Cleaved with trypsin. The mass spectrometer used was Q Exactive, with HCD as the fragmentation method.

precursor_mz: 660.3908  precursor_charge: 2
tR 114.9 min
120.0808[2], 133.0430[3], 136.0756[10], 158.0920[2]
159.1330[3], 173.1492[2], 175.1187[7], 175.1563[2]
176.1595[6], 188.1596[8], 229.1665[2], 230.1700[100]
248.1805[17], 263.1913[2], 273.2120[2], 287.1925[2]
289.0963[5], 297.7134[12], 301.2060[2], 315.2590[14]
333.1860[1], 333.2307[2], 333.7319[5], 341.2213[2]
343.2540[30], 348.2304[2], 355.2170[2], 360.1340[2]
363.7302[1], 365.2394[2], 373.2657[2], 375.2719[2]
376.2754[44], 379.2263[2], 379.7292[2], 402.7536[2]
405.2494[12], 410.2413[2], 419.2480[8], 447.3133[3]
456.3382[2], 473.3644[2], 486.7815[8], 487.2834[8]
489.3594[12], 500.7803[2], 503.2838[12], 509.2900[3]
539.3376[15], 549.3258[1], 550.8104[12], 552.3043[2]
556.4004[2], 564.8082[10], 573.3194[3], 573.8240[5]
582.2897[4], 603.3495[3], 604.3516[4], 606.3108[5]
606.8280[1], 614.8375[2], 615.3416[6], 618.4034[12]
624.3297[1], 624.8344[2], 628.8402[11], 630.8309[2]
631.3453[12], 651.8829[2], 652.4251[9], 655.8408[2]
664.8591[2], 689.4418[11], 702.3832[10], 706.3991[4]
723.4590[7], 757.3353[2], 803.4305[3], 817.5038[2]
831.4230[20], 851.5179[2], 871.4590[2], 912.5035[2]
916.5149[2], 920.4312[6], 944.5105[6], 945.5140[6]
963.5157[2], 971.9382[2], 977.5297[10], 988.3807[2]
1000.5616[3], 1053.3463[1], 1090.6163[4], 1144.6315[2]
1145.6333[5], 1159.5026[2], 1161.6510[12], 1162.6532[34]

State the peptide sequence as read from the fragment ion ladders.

The neutral mass calculated from the precursor m/z 660.3908 and charge 2+ is 1318.767 Da.

y-ion ladder, read starting at the C-terminus, from H2O plus a proton (19.018):
y1 376.2754: +357.2576 = K(+229.16)
y2 489.3594: +113.0840 = L/I
y3 618.4034: +129.0440 = E
y4 689.4418: +71.0384 = A
y5 817.5038: +128.0620 = Q
y6 977.5297: +160.0259 = C(+57.02)
Remainder from the last y ion to MH+: 342.24 = L/I with the terminal +229.16

From the N-terminus, the b series, with one proton (1.007) as its origin:
b1 343.2540: +342.2467 = L/I with the terminal +229.16
b2 503.2838: +160.0298 = C(+57.02)
b3 631.3453: +128.0615 = Q
b4 702.3832: +71.0379 = A
b5 831.4230: +129.0398 = E
b6 944.5105: +113.0875 = L/I
From: last b ion; to: whole peptide (MH+ - H2O); difference: 357.25 = K(+229.16)

The assignment is (tmt)-LC(cam)QAELK(tmt), and calculation gives its mass as 1318.768 Da. Telling L from I takes more than these masses.

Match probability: 99%
Ions assigned: y(1) = 376.2754, y(2) = 489.3594, y(3) = 618.4034, y(4) = 689.4418, y(5) = 817.5038, y(6) = 977.5297, b(1) = 343.2540, b(2) = 503.2838, b(3) = 631.3453, b(4) = 702.3832, b(5) = 831.4230, b(6) = 944.5105, a(1) = 315.2590, a(3) = 603.3495, a(5) = 803.4305, a(6) = 916.5149, p-NH3 2+ = 651.8829, internal C(cam)QA = 360.1340, immonium C(cam) = 133.0430, tag ion = 230.1700, b(6) 13C = 945.5140